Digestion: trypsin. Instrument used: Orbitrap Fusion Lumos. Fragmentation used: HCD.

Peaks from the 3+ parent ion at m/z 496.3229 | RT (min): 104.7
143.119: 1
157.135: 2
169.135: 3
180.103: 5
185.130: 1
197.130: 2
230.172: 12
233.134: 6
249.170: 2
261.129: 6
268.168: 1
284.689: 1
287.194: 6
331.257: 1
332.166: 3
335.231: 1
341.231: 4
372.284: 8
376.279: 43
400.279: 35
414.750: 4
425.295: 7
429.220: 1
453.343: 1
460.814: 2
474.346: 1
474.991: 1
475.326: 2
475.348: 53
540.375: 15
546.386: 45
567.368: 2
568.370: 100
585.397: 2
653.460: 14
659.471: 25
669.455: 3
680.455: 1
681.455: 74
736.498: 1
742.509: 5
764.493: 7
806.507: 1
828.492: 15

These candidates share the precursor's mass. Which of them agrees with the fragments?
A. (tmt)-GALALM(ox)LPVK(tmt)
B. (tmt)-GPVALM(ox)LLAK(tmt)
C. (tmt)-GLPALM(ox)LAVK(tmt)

Which one? C, (tmt)-GLPALM(ox)LAVK(tmt). The b and y ion matches total 3 for A, 2 for B and 10 for C.

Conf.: confident
Assigned peaks: 568.37 is b4, 681.46 is b5, 475.35 is y2, 546.39 is y3, 376.28 is y1, 400.28 is b2, 659.47 is y4, 828.49 is b6, 540.38 is a4, 653.46 is a5, 230.17 is intact tag, 372.28 is a2, 764.49 is b6-CH4SO, 233.13 is int. LM(ox)-CO, 261.13 is int. LM(ox), 287.19 is b1, 742.51 is y5-CH4SO, 332.17 is int. ALM(ox), 157.14 is int. AL-CO, 185.13 is int. AL, 429.22 is int. PALM(ox), 806.51 is y5, 474.99 is parent-CH4SO 3+